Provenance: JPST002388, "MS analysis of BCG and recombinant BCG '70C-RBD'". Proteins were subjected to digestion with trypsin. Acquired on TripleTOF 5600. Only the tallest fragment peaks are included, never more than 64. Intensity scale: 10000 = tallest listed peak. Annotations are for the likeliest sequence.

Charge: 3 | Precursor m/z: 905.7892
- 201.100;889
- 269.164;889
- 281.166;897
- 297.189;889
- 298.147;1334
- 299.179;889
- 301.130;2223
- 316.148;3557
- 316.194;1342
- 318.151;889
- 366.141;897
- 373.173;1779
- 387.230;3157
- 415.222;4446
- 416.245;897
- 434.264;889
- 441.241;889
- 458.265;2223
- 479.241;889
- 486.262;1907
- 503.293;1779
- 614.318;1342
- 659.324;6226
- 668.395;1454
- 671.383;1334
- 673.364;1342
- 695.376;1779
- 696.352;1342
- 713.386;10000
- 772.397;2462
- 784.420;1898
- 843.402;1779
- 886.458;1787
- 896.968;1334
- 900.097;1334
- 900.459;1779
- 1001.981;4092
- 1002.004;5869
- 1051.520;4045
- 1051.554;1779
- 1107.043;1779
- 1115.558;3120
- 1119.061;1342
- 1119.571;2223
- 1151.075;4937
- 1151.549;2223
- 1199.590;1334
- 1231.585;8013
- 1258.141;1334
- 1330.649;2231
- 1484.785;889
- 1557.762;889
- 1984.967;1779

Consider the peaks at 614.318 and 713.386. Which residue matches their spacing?
Gap 99.068: valine (V), residue mass 99.068.

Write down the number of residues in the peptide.
A total of 24 residues.

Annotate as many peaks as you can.
659.324 = y(5); 772.397 = y(6) +L; 886.458 = y(7) +N; 1231.585 = y(10) +TED; 1330.649 = y(11) +V; 1557.762 = y(13) +NL; 843.402 = y(14)++ +Q; 1001.981 = y(17)++ +AM[+15.9949]V; 1051.520 = y(18)++ +V; 1115.558 = y(19)++ +Q; 1151.075 = y(20)++ +A; 1258.141 = y(22)++ +DV; 316.148 = b(3) +LSD; 415.222 = b(4) +V; 486.262 = b(5) +A; 614.318 = b(6) +Q; 713.386 = b(7) +V; 784.420 = b(8) +A; 1484.785 = b(14); 1984.967 = y(17)-H2O; 1107.043 = y(19)-NH3++; 695.376 = b(7)-H2O; 696.352 = b(7)-NH3; 458.265 = a(5); 900.097 = p-NH3+++; 301.130 = int(YH); 318.151 = int(VAM[+15.9949]); 373.173 = int(SDVA)

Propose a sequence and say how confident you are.
LSDVAQVAM[+15.9949]VQNLVTEDNLPSYHR
Conf.: confident, 99%

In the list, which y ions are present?
y5, y6, y7, y10, y11, y13, y14, y17, y18, y19, y20 and y22.

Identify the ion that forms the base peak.
The signal at m/z 713.386 is annotated b(7): the first 7 residues (LSDVAQV), charge 1+.

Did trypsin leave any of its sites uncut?
No missed cleavages.

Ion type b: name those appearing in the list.
b3, b4, b5, b6, b7, b8 and b14.